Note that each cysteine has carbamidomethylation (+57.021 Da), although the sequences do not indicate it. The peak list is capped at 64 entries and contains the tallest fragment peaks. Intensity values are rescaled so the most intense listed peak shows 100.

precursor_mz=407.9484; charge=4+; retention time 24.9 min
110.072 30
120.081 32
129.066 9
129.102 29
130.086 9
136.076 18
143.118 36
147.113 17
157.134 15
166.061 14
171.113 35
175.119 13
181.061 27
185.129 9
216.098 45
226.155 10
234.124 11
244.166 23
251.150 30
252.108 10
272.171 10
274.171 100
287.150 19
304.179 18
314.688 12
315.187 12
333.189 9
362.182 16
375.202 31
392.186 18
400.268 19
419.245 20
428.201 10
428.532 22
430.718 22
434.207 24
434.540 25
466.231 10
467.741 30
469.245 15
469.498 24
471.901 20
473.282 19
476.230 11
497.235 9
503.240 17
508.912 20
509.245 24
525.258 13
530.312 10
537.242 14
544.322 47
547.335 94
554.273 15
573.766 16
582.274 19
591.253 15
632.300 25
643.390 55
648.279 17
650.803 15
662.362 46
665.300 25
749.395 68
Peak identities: 147.11 y1+; 244.17 y2+; 400.27 y3+; 547.34 y4+; 274.17 y4++; 662.36 y5+; 749.40 y6+; 375.20 y6++; 467.74 y8++; 525.26 y9++; 582.27 y10++; 650.80 y11++; 434.21 y11+++; 471.90 y12+++; 216.10 b2+; 129.10 y1-H2O+; 130.09 y1-NH3+; 226.16 y2-H2O+; 530.31 y4-NH3+; 430.72 y7-NH3++; 573.77 y10-NH3++; 251.15 int. IH; 252.11 int. HN; 304.18 int. FR; 110.07 Imm-H; 120.08 Imm-F; 434.54 y11+++ 13C
Best hit: SQIHNN(+0.98)GQSDFRPK 95% or SQIHN(+0.98)NGQSDFRPK 5%
PTMs: deamidation on N6
Formula: C68H105N23O24
Matched intensity: 54%
Backbone bonds with an ion: 11 of 13
Source protein: Lysyl oxidase homolog 2 (LOXL2, Q9Y4K0)
Residues: 601-614
Species: Homo sapiens
Measured neutral mass: 1627.764 Da
Residues whose order the peaks leave open: S1-Q2, G7-Q8

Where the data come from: The origin of the sample is Homo sapiens. Note that fragmentation was by HCD.